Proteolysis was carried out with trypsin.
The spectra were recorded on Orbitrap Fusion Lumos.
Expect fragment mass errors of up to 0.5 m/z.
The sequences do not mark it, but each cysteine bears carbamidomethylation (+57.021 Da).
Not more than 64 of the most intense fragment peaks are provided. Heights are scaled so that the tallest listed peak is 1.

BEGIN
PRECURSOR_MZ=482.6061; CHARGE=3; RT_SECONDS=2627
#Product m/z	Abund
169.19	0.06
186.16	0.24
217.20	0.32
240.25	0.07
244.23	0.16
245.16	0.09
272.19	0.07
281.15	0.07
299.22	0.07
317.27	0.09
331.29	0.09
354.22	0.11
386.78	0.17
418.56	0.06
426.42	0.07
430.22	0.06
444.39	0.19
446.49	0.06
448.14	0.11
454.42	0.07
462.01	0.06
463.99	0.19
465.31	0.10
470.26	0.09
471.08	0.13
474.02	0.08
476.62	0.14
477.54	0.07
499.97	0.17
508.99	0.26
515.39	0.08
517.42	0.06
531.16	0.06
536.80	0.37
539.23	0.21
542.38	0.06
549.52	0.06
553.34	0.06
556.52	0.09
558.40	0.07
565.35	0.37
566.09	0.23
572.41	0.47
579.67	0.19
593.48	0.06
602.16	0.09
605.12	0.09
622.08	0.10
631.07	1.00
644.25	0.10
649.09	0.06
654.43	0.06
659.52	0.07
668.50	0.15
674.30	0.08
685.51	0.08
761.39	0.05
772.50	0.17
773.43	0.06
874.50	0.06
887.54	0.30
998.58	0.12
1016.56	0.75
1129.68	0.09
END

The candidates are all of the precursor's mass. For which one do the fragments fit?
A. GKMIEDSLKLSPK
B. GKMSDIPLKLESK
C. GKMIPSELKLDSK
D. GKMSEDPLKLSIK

A - GKMIEDSLKLSPK.

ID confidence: 0.99
Peak annotations: 244.23 -> y2 +PK; 331.29 -> y3 +S; 572.41 -> y5 +KL; 685.51 -> y6 +L; 772.50 -> y7 +S; 386.78 -> y7++; 887.54 -> y8 +D; 1016.56 -> y9 +E; 508.99 -> y9++; 1129.68 -> y10 +I; 565.35 -> y10++; 631.07 -> y11++ +M; 463.99 -> y12+++ +K; 186.16 -> b2 +GK; 317.27 -> b3 +M; 430.22 -> b4 +I; 674.30 -> b6 +ED; 761.39 -> b7 +S; 874.50 -> b8 +L; 558.40 -> b10++ +KL; 602.16 -> b11++ +S; 668.50 -> y6-NH3; 998.58 -> y9-H2O; 499.97 -> y9-H2O++; 556.52 -> y10-H2O++; 622.08 -> y11-H2O++; 169.19 -> b2-NH3; 299.22 -> b3-H2O; 542.38 -> b5-NH3; 549.52 -> b10-H2O++; 444.39 -> y4 or y8++; 476.62 -> precursor-H2O+++; 773.43 -> y7 isotope